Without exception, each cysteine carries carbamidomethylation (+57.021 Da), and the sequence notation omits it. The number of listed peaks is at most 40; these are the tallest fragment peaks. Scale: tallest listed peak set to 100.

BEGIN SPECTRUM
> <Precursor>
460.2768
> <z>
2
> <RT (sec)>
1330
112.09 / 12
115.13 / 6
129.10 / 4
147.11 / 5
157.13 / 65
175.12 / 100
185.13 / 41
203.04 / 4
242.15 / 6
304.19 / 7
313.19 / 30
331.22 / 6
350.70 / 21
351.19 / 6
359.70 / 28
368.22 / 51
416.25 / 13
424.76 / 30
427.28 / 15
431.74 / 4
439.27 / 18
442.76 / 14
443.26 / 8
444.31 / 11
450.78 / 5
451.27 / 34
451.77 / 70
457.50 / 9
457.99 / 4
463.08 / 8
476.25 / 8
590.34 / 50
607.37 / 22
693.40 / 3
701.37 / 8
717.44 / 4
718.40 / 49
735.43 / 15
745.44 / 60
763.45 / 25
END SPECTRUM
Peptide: ALQYLRR
Est. probability: 0.99
Molecular formula: C41H70N14O10 | Calculated monoisotopic mass: 918.5399 Da | Bonds covered: 6 of 6 | Precursor neutral mass: 918.539 Da | Residues the ladder does not order: none
Fragment ions:
ion	m/z
R-NH3 immonium	112.09
a(2)	157.13
y(1)	175.12
b(2)	185.13
int LQ	242.15
y(4)^2+	304.19
b(3)	313.19
y(2)	331.22
y(5)-NH3^2+	359.70
y(5)^2+	368.22
y(6)-NH3^2+	416.25
y(6)^2+	424.76
y(3)-NH3	427.28
y(3)	444.31
parent-H2O^2+	451.27
parent-NH3^2+	451.77
b(4)	476.25
y(4)-NH3	590.34
y(4)	607.37
a(6)	717.44
y(5)-NH3	718.40
y(5)	735.43
b(6)	745.44

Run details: Conditions of this sample: run type: standard. Fragmentation | HCD. These are synthetic peptides, not a digest.